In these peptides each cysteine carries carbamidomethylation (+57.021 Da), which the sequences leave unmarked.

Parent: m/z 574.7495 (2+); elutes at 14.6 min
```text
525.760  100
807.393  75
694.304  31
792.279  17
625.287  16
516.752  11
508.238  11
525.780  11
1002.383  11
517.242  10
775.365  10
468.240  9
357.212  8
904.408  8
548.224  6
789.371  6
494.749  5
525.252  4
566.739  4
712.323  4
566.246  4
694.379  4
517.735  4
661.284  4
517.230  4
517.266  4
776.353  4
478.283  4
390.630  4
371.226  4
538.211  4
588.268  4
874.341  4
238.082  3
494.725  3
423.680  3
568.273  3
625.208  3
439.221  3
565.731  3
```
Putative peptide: DKLS[+79.9663]GEYEK (firm, 99%)
Formula: C46H74N11O21P
Precursor error: +4.0 ppm
Intensity explained: 72%
Bond coverage: 5 of 8
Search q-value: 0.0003
Taxon: Homo sapiens
Observed mass: 1147.484 Da
Residues whose order the peaks leave open: K2-L3, G5-E6, Y7-E8
Marked peaks: 439.22 is y3; 625.29 is y5; 792.28 is y6; 517.23 is y8++; 357.21 is b3; 1002.38 is b8; 694.30 is y6-H3PO4; 807.39 is y7-H3PO4; 468.24 is y8-H3PO4++; 508.24 is y8-H2O++; 775.37 is b7-H3PO4; 904.41 is b8-H3PO4; 525.76 is p-H3PO4++; 565.73 is p-H2O++; 517.74 is y8++ isotope

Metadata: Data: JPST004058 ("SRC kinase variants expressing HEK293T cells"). Sample origin: Homo sapiens. The digestion used trypsin.